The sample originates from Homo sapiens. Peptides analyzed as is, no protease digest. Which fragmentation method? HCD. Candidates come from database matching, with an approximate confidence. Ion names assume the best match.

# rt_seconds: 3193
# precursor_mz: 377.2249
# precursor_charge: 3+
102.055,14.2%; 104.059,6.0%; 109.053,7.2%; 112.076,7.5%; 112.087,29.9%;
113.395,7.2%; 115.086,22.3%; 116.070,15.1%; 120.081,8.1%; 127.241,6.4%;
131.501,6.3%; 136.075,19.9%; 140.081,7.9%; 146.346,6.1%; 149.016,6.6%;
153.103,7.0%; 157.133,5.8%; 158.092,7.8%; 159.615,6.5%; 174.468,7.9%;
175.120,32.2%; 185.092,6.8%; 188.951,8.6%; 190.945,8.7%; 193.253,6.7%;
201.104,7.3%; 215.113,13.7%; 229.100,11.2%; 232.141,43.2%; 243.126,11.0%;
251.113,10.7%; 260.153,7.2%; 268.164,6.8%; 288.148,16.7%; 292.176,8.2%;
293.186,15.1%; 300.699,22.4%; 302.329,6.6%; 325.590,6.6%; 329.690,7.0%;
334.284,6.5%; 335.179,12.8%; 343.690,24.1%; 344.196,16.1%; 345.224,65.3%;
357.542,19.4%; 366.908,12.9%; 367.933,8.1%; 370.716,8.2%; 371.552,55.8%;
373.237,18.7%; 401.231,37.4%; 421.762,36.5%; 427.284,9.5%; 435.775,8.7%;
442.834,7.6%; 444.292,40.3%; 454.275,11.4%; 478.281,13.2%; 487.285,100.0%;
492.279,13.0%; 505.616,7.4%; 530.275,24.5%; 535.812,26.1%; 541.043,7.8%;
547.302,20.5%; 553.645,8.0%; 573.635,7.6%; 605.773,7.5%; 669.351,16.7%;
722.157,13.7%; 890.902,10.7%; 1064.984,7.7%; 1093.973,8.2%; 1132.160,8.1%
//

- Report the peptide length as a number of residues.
  Length: 9 residues.

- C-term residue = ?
  The residue is arginine (R).

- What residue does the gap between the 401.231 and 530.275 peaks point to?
  The distance between the peaks is 129.044, which fits the residue mass of glutamate (E), 129.043.

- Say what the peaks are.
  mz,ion
175.12,y1
232.14,y2
345.22,y3
444.29,y4
300.70,y5 2+
421.76,y7 2+
487.29,y8 2+
288.15,b2
401.23,b3
530.28,b4
343.69,b5 2+
478.28,b8 2+
158.09,y1-NH3
215.11,y2-NH3
669.35,b5-NH3
335.18,b5-NH3 2+
260.15,a2
373.24,a3
371.55,parent-NH3 3+
102.06,imm E
112.09,imm R-NH3

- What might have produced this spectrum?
  RMLERVIGR (confidence 0.99)

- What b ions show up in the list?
  b2, b3, b4, b5 and b8.